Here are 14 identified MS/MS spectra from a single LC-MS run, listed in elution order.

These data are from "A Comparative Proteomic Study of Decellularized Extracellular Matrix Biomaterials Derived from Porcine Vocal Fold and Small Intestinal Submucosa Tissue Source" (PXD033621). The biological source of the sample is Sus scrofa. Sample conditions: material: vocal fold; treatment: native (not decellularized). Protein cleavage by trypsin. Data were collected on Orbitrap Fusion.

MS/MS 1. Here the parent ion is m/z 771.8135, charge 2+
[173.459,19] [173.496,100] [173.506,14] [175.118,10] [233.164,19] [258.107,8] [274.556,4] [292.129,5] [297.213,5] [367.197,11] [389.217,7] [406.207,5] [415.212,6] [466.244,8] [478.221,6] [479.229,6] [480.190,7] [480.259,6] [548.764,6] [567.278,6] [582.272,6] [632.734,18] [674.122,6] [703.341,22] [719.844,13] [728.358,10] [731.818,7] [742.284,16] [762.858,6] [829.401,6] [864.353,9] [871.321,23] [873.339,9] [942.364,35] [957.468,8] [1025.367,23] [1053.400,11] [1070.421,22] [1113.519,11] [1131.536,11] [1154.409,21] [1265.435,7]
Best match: LFQEC(+58.01)C(+58.01)PQSTDR
Match confidence: secure, 99%
Peak annotations: 175.118: y1, 233.164: a2, 389.217: b3, 478.221: y4, 632.734: y10-H2O^2, 703.341: y6, 864.353: y7, 1025.367: y8, 1154.409: y9, 1265.435: y10-NH3

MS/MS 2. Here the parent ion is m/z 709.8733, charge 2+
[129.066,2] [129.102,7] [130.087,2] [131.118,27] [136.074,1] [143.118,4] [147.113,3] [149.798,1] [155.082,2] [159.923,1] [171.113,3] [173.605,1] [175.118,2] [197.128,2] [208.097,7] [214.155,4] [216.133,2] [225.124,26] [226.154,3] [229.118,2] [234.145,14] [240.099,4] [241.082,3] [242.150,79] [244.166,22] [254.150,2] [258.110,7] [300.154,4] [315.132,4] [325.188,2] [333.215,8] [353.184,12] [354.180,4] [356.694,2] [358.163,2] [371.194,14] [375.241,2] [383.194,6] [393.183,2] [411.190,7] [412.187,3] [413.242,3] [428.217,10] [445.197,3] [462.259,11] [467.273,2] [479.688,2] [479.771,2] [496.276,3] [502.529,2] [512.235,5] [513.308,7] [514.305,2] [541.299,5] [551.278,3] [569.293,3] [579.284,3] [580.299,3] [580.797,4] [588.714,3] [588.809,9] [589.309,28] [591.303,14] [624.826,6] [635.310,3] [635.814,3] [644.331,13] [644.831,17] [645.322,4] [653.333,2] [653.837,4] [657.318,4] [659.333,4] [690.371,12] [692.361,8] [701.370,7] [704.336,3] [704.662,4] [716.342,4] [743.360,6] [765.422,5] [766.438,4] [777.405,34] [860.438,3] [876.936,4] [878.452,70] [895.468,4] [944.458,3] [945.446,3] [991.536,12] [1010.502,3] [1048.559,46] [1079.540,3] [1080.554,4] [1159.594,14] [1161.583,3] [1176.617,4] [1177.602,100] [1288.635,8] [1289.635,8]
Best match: LQEGLTSVEEVSK
Match confidence: secure, 99%
Peak annotations: 129.102: y1-H2O, 130.087: y1-NH3, 143.118: internal GL-CO, 147.113: y1, 171.113: internal GL, 214.155: a2, 216.133: y2-H2O, 225.124: b2-NH3, 229.118: internal VE, 234.145: y2, 240.099: internal QE-H2O, 242.150: b2, 258.110: internal QE, 315.132: internal QEG, 333.215: y3, 353.184: b3-H2O, 358.163: internal VEE, 371.194: b3, 411.190: b4-NH3, 428.217: b4, 445.197: internal SVEE, 462.259: y4, 496.276: y9^2, 513.308: a5, 541.299: b5, 580.299: y11-H2O^2, 580.797: y11-NH3^2, 589.309: y11^2, 591.303: y5, 644.331: y12-H2O^2, 644.831: y12-H2O^2 isotope, 653.333: y12^2, 690.371: y6, 701.370: parent-NH3^2, 777.405: y7, 860.438: y8-H2O, 878.452: y8, 991.536: y9, 1048.559: y10, 1159.594: y11-H2O, 1177.602: y11, 1288.635: y12-NH3, 1289.635: y12-NH3 isotope

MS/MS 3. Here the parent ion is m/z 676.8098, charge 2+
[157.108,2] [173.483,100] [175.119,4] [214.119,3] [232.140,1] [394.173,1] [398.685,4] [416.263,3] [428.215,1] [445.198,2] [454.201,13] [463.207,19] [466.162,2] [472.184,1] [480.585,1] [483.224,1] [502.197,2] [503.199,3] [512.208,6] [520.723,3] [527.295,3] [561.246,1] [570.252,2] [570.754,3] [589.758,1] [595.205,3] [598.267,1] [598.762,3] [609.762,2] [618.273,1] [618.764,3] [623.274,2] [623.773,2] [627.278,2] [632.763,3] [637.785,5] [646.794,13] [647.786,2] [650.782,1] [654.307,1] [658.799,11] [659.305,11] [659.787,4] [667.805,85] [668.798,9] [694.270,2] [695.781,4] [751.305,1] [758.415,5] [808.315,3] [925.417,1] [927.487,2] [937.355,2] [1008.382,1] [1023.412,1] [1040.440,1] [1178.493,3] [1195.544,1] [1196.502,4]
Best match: RPC(+58.01)ERSNGYGR
Match confidence: probable, 90%
Peak annotations: 157.108: y1-H2O, 175.119: y1, 232.140: y2, 394.173: b6^2, 561.246: b9^2, 589.758: b10^2, 598.762: y10^2, 667.805: parent-H2O^2, 1178.493: b10, 1196.502: y10

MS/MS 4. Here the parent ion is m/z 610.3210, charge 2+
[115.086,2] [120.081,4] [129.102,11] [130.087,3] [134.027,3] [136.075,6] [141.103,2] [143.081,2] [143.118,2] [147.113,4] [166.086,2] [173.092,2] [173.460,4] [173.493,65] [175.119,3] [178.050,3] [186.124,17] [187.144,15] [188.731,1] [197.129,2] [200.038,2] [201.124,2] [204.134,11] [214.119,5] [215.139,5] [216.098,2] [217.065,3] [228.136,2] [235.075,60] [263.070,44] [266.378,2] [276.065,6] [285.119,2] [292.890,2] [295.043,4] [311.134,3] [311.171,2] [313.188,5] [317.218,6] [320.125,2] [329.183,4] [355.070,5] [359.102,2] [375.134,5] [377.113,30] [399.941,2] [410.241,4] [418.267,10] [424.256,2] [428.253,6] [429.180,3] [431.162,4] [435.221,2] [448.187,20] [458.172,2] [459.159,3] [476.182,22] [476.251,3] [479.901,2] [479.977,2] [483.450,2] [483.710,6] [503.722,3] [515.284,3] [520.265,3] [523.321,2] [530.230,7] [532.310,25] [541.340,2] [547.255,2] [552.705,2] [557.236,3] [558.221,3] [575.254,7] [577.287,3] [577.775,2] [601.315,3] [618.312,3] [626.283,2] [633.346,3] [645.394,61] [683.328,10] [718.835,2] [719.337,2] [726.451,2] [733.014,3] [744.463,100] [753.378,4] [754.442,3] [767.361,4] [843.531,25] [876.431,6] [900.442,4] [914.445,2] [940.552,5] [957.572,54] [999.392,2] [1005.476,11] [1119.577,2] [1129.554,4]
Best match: TC(+58.01)NVVINTLGK
Match confidence: secure, 99%
Peak annotations: 129.102: y1-H2O, 130.087: y1-NH3, 147.113: y1, 186.124: y2-H2O, 187.144: internal TL-CO, 197.129: internal TL-H2O, 204.134: y2, 214.119: internal NV, 215.139: internal TL, 216.098: internal NT, 228.136: internal IN, 235.075: a2, 263.070: b2, 276.065: internal C(+58.01)N, 311.171: internal INT-H2O, 313.188: internal NVV, 317.218: y3, 329.183: internal INT, 359.102: b3-H2O, 375.134: internal C(+58.01)NV, 377.113: b3, 418.267: y4, 428.253: internal VINT, 448.187: a4, 458.172: b4-H2O, 459.159: b4-NH3, 476.182: b4, 515.284: y5-NH3, 532.310: y5, 547.255: a5, 557.236: b5-H2O, 558.221: b5-NH3, 575.254: b5, 601.315: parent-H2O^2, 645.394: y6, 726.451: y7-H2O, 744.463: y7, 843.531: y8, 940.552: y9-NH3, 957.572: y9

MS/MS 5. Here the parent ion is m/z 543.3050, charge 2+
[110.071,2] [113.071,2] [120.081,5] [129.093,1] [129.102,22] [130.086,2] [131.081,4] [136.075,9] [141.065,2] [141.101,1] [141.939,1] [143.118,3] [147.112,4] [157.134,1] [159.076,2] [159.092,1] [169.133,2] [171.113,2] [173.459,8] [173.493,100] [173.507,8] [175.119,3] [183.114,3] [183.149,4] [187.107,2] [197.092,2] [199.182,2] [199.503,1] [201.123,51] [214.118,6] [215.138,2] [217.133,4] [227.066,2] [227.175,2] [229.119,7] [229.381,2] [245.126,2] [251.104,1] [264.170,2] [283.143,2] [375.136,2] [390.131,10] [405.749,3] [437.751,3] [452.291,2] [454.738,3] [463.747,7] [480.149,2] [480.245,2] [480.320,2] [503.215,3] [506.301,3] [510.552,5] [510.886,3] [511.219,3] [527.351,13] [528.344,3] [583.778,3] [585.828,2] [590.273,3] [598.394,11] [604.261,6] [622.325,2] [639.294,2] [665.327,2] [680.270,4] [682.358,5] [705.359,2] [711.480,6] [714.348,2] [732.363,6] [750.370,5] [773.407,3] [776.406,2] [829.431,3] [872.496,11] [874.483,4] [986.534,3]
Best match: VNC(+58.01)LAPGLIK
Match confidence: probable, 90%
Peak annotations: 129.102: y1-H2O, 130.086: y1-NH3, 147.112: y1, 197.092: b2-NH3, 214.118: b2, 375.136: b3, 527.351: y5, 598.394: y6, 711.480: y7, 872.496: y8, 986.534: y9

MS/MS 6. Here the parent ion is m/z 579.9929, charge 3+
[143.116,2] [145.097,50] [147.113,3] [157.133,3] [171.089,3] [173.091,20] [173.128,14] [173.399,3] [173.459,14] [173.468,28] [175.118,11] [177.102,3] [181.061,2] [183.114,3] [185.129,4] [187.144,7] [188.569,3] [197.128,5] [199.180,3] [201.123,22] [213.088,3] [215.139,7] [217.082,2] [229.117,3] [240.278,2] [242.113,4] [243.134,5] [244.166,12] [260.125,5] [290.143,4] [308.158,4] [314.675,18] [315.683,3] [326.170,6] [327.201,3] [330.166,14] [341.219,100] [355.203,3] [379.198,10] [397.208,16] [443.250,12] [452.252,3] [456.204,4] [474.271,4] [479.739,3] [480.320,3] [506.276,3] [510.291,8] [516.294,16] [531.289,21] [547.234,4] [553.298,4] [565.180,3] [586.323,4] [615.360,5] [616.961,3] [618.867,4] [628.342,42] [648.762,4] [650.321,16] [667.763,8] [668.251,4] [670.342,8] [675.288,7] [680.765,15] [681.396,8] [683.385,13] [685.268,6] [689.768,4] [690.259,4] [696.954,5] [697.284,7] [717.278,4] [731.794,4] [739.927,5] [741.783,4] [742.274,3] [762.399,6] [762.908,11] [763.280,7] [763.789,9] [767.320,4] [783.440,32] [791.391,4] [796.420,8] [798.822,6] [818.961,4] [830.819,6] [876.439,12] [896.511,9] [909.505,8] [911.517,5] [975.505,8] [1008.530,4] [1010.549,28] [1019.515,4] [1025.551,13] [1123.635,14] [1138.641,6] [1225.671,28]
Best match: TASIEIITLDKPDPPK
Match confidence: secure, 99%
Peak annotations: 145.097: a2, 147.113: y1, 173.091: b2, 242.113: b3-H2O, 244.166: y2, 260.125: b3, 330.166: internal SIE, 341.219: y3, 443.250: internal SIEI, 553.298: y5, 618.867: y11^2, 681.396: y6, 683.385: y12^2, 739.927: y13^2, 783.440: y14^2, 796.420: y7, 818.961: y15^2, 909.505: y8, 1010.549: y9, 1123.635: y10

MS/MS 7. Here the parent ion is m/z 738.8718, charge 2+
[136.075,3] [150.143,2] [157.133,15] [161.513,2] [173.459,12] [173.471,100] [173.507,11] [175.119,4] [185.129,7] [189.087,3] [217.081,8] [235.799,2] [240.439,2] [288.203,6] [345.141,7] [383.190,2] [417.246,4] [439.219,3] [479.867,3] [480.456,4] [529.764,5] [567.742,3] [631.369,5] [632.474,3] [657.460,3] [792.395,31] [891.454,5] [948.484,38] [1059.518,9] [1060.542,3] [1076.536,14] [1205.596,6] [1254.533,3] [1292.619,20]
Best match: AISEQGVC(+58.01)TLEIR
Match confidence: secure, 99%
Peak annotations: 157.133: a2, 175.119: y1, 185.129: b2, 189.087: internal SE-CO, 217.081: internal SE, 288.203: y2, 345.141: internal SEQ, 383.190: b4-H2O, 417.246: y3, 529.764: y9-H2O^2, 792.395: y6, 891.454: y7, 948.484: y8, 1059.518: y9-NH3, 1076.536: y9, 1205.596: y10, 1292.619: y11

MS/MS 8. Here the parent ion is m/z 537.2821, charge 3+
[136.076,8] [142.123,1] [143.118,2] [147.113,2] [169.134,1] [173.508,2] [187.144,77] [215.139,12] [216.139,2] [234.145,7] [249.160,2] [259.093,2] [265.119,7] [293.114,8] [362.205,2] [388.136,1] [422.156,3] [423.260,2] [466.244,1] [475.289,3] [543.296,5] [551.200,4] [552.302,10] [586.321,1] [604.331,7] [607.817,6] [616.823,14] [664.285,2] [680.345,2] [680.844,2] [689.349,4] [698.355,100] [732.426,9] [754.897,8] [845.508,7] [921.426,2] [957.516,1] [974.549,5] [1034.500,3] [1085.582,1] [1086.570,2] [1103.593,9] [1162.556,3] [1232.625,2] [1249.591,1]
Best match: TLYEEELKELQSK
Match confidence: secure, 99%
Peak annotations: 136.076: immonium Y, 147.113: y1, 187.144: a2, 215.139: b2, 234.145: y2, 259.093: internal EE, 265.119: internal YE-CO, 293.114: internal YE, 362.205: y3, 388.136: internal EEE, 422.156: internal YEE, 423.260: y7^2, 475.289: y4, 543.296: y9-H2O^2, 551.200: internal YEEE, 552.302: y9^2, 586.321: y5-H2O, 604.331: y5, 607.817: y10-H2O^2, 616.823: y10^2, 680.345: b11-NH3^2, 680.844: b11-NH3^2 isotope, 689.349: y11-H2O^2, 698.355: y11^2, 732.426: y6, 754.897: y12^2, 845.508: y7, 974.549: y8, 1085.582: y9-H2O, 1086.570: y9-NH3, 1103.593: y9

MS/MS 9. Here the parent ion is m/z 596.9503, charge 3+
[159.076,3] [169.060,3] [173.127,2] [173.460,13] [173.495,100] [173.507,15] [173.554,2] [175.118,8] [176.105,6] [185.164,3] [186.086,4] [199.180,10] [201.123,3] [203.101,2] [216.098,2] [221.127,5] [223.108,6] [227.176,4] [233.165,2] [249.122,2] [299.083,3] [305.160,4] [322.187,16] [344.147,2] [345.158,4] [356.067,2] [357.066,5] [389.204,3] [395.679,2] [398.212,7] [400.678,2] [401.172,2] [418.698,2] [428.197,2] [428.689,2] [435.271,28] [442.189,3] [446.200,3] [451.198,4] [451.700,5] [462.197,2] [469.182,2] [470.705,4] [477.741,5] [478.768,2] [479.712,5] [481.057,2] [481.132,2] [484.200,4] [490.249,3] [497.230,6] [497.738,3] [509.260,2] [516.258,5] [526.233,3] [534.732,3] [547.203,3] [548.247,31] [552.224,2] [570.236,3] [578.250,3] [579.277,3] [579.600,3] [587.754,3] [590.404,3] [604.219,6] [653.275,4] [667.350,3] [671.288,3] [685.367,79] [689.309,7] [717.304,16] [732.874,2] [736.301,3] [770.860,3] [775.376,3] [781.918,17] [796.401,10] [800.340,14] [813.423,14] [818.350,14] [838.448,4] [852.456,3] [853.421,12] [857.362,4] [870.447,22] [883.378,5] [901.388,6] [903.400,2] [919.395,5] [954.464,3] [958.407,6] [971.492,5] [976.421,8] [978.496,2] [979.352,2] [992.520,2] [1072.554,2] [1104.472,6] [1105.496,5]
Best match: FTC(+58.01)HGLTTGQSYIFR
Match confidence: secure, 99%
Peak annotations: 159.076: internal TG, 175.118: y1, 186.086: internal GQ, 203.101: internal TT, 216.098: internal QS, 221.127: a2, 249.122: b2, 305.160: y2-NH3, 322.187: y2, 398.212: y6-H2O^2, 400.678: b7-H2O^2, 435.271: y3, 451.198: b8-H2O^2, 477.741: y8-NH3^2, 479.712: b9-H2O^2, 547.203: b4, 604.219: b5, 667.350: y5-H2O, 685.367: y5, 689.309: a6, 717.304: b6, 770.860: y13^2, 796.401: y6-NH3, 800.340: b7-H2O, 813.423: y6, 818.350: b7, 853.421: y7-NH3, 870.447: y7, 901.388: b8-H2O, 919.395: b8, 954.464: y8-NH3, 958.407: b9-H2O, 971.492: y8, 976.421: b9, 1104.472: b10

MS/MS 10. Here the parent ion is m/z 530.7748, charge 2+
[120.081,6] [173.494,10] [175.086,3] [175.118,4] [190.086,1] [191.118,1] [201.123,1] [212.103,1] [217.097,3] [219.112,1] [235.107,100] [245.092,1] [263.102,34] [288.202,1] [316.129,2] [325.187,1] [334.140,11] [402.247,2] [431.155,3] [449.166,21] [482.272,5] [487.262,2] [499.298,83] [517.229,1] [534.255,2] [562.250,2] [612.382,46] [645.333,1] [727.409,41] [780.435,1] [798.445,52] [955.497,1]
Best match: DFADIPNLR
Match confidence: secure, 99%
Peak annotations: 120.081: immonium F, 175.118: y1, 191.118: internal FA-CO, 212.103: internal PN, 219.112: internal FA, 235.107: a2, 245.092: b2-H2O, 263.102: b2, 288.202: y2, 316.129: b3-H2O, 325.187: internal IPN, 334.140: b3, 402.247: y3, 431.155: b4-H2O, 449.166: b4, 482.272: y4-NH3, 499.298: y4, 534.255: a5, 562.250: b5, 612.382: y5, 727.409: y6, 780.435: y7-H2O, 798.445: y7

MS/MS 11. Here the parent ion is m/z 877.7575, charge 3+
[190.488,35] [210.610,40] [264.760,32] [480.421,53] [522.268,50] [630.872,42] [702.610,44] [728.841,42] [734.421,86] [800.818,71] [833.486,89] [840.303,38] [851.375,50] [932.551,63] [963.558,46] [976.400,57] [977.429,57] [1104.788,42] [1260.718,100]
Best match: IYSHDGTDSPPDADEVVVVLNNFK
Match confidence: probable, 90%
Peak annotations: 522.268: y4, 734.421: y6, 800.818: b15^2, 833.486: y7, 932.551: y8, 976.400: b9

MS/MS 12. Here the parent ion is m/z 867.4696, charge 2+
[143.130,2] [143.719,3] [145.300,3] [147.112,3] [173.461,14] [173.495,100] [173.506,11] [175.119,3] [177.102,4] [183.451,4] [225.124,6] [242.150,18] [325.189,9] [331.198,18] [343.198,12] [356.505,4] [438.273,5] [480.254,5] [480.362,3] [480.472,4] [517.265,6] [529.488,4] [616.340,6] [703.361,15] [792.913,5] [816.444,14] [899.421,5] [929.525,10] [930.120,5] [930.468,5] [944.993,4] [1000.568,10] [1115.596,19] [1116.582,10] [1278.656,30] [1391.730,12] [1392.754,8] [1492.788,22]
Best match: LQTLYDALISVADPSK
Match confidence: secure, 99%
Peak annotations: 147.112: y1, 225.124: b2-NH3, 242.150: b2, 325.189: b3-H2O, 331.198: y3, 343.198: b3, 438.273: b4-H2O, 517.265: y5, 616.340: y6, 703.361: y7, 816.444: y8, 929.525: y9, 1000.568: y10, 1115.596: y11, 1278.656: y12, 1391.730: y13, 1492.788: y14

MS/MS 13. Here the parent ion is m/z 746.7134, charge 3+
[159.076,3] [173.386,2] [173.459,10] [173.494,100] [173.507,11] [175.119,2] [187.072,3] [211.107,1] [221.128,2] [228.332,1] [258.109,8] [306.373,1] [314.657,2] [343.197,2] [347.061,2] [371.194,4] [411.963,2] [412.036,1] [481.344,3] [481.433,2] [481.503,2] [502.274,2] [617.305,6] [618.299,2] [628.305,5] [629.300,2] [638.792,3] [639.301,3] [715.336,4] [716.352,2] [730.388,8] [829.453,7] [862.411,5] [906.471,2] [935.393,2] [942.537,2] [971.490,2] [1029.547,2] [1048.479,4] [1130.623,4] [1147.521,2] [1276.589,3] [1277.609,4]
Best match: DAAIIDSTSSFTSLVLDNVNR
Match confidence: secure, 99%
Peak annotations: 159.076: a2, 175.119: y1, 187.072: b2, 258.109: b3, 343.197: a4, 371.194: b4, 502.274: y4, 617.305: y5, 730.388: y6, 829.453: y7, 942.537: y8, 1130.623: y10

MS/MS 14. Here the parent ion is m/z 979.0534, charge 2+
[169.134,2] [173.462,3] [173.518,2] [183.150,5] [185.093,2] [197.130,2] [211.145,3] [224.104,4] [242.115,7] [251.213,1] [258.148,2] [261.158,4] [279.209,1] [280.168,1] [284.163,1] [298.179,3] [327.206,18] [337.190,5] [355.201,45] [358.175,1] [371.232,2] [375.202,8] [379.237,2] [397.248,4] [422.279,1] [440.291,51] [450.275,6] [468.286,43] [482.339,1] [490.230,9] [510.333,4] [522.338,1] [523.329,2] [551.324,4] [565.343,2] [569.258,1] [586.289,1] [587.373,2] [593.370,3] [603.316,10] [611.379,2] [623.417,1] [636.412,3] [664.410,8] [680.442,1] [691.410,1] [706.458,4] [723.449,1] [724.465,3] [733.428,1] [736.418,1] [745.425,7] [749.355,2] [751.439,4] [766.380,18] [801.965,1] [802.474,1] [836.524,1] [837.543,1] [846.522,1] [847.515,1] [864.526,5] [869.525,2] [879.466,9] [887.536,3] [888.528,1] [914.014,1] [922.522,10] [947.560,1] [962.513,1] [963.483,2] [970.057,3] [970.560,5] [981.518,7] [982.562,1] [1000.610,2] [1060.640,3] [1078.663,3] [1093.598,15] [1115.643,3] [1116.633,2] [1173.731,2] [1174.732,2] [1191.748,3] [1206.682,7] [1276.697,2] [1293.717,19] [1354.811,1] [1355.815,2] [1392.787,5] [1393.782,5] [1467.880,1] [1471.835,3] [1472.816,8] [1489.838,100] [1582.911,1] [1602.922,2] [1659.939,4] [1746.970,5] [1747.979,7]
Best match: LPSGLPVSLLTLYLDNNK
Match confidence: secure, 99%
Peak annotations: 169.134: internal PV-CO, 183.150: a2, 185.093: internal PS, 197.130: internal PV, 211.145: b2, 224.104: internal PSG-H2O, 242.115: internal PSG, 258.148: internal SGL, 261.158: y2, 280.168: b3-H2O, 284.163: internal PVS, 298.179: b3, 327.206: a4, 337.190: b4-H2O, 355.201: b4, 358.175: y3-NH3, 375.202: y3, 397.248: internal LPVS, 440.291: a5, 450.275: b5-H2O, 468.286: b5, 490.230: y4, 510.333: internal PVSLL, 551.324: internal PSGLPV, 565.343: b6, 586.289: y5-NH3, 603.316: y5, 611.379: internal PVSLLT, 636.412: a7, 664.410: b7, 723.449: a8, 733.428: b8-H2O, 736.418: y13-H2O^2, 745.425: y13^2, 749.355: y6-NH3, 751.439: b8, 766.380: y6, 801.965: y14^2, 802.474: y14^2 isotope, 846.522: b9-H2O, 864.526: b9, 879.466: y7, 914.014: y17-NH3^2, 922.522: y17^2, 963.483: y8-NH3, 970.057: parent-H2O^2, 970.560: parent-H2O^2 isotope, 1060.640: b11-H2O, 1078.663: b11, 1093.598: y9, 1173.731: b12-H2O, 1174.732: b12-H2O isotope, 1191.748: b12, 1206.682: y10, 1276.697: y11-NH3, 1293.717: y11, 1354.811: b13, 1355.815: b13 isotope, 1392.787: y12, 1393.782: y12 isotope, 1471.835: y13-H2O, 1472.816: y13-NH3, 1489.838: y13, 1582.911: b15, 1602.922: y14, 1659.939: y15, 1746.970: y16, 1747.979: y16 isotope